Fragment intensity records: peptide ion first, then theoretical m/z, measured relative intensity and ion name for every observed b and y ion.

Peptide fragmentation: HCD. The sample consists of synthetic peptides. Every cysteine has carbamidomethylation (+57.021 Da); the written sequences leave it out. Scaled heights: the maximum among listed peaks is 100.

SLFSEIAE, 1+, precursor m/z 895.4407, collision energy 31
348.192|100 "b3";
201.123|95 "b2";
564.266|71 "b5";
435.224|29 "b4";
219.098|28 "y2";
677.350|20 "b6";
148.060|14 "y1";
332.182|14 "y3";
548.256|9 "y5";
461.224|3 "y4";
748.388|3 "b7";
695.325|2 "y6"

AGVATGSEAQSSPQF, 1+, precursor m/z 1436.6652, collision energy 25
1046.475|100 "b12";
872.411|69 "b10";
391.198|48 "y3";
959.443|46 "b11";
744.352|33 "b9";
764.357|26 "y7";
693.320|21 "y6";
673.315|20 "b8";
1271.586|20 "b14";
1037.453|13 "y10";
1138.501|13 "y11";
478.230|10 "y4";
1209.538|10 "y12";
893.400|6 "y8";
544.273|5 "b7";
980.432|5 "y9";
400.219|3 "b5";
565.262|3 "y5";
1143.528|3 "b13";
457.241|2 "b6";
299.171|1 "b4"

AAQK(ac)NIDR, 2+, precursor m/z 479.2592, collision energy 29
687.378|100 "y5";
517.273|72 "y4";
815.437|61 "y6";
143.081|34 "b2";
408.222|34 "y6 2+";
290.146|31 "y2";
175.119|29 "y1";
443.741|16 "y7 2+";
403.230|15 "y3";
271.140|11 "b3";
441.246|8 "b4";
886.474|6 "y7";
344.193|2 "y5 2+";
555.289|2 "b5"

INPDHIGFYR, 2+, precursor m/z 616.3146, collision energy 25
502.751|100 "y8 2+";
1004.495|37 "y8";
559.773|23 "y9 2+";
228.134|17 "b2";
542.272|12 "y4";
792.415|8 "y6";
396.711|7 "y6 2+";
655.356|5 "y5";
577.273|3 "b5";
690.357|3 "b6";
907.442|3 "y7";
175.119|1 "y1"

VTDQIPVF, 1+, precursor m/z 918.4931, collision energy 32
444.209|100 "b4";
362.207|70 "y3";
201.123|39 "b2";
557.293|32 "b5";
316.150|15 "b3";
265.155|9 "y2";
475.292|8 "y4"

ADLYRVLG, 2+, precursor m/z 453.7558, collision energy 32
607.356|100 "y5";
720.440|82 "y6";
835.467|34 "y7";
619.320|33 "b5";
187.071|25 "b2";
444.293|24 "y4";
718.388|21 "b6";
189.123|8 "y2";
300.155|4 "b3";
310.164|3 "b5 2+";
360.724|2 "y6 2+";
288.192|1 "y3"